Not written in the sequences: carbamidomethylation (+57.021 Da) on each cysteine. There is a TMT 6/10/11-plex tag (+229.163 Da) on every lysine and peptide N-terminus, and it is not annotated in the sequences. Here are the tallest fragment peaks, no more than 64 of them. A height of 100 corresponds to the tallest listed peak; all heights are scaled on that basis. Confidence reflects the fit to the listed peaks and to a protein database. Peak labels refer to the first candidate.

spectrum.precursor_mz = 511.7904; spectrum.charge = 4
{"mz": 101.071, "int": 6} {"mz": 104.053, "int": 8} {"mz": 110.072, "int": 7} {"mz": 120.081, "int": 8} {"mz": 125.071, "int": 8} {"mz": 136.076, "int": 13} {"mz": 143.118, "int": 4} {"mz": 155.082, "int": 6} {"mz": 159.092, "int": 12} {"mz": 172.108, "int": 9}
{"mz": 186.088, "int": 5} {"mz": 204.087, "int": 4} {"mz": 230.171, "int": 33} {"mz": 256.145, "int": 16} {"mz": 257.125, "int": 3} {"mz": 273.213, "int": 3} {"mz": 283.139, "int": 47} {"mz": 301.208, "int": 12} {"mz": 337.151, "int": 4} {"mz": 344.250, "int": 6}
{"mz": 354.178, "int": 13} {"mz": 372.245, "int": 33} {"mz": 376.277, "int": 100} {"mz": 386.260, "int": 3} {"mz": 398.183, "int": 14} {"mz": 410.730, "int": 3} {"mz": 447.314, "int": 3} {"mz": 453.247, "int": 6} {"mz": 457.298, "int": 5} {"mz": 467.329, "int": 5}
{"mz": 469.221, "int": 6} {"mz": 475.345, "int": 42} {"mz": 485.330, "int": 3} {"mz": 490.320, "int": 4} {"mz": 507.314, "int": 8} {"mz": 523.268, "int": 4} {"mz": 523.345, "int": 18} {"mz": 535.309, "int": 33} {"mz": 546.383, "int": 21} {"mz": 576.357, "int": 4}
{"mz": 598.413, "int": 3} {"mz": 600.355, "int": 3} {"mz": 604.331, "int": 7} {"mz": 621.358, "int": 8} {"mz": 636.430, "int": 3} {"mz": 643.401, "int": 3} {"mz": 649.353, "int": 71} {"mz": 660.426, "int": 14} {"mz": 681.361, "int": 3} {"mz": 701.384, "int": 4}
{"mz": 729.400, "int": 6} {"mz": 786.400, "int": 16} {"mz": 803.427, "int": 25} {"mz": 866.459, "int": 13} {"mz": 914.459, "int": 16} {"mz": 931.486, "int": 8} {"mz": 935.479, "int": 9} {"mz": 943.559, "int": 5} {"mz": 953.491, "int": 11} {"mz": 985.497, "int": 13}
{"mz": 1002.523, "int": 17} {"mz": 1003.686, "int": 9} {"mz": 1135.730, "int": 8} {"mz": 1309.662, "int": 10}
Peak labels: 101.07 (Imm-Q) | 136.08 (Imm-Y) | 155.08 (internal-PG) | 159.09 (Imm-W) | 186.09 (internal-GQ) | 230.17 (whole tag) | 257.13 (internal-GQA) | 273.21 (a(1)) | 283.14 (internal-PGQ) | 301.21 (b(1)) | 344.25 (a(2)) | 354.18 (internal-PGQA) | 372.25 (b(2)) | 376.28 (y(1)) | 398.18 (internal-PWN) | 453.25 (internal-PGQAV) | 469.22 (internal-PWNA) | 475.35 (y(2)) | 507.31 (a(3)) | 535.31 (b(3)) | 546.38 (y(3)) | 621.36 (a(4)) | 643.40 (y(4)-NH3) | 649.35 (b(4)) | 660.43 (y(4)) | 786.40 (b(6)-NH3) | 803.43 (b(6)) | 914.46 (b(7)-NH3) | 931.49 (b(7)) | 943.56 (y(6)) | 985.50 (b(8)-NH3) | 1002.52 (b(8))
Sequences that fit:
- AAYNPGQAVPWNAVK [0.99]
Modified residues: only the fixed ones | Formula: C89[13C]8H148N22[15N]2O24 | Calculated mass: 2043.1307 Da | Error: +0.9 ppm | Share of listed intensity explained: 75% | Cleavages seen: 12 of 14 | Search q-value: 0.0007 | Protein match: Cell cycle and apoptosis regulator protein 2 (CCAR2, Q8N163) | Residues: 98-112 | Protein's organism: Homo sapiens

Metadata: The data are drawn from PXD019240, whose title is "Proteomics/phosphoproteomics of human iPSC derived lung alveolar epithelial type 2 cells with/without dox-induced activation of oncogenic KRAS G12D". organism=Homo sapiens. Proteolysis was carried out with trypsin. The peptides were measured on Q Exactive HF-X. Note that fragments of known charge are reported as if singly charged.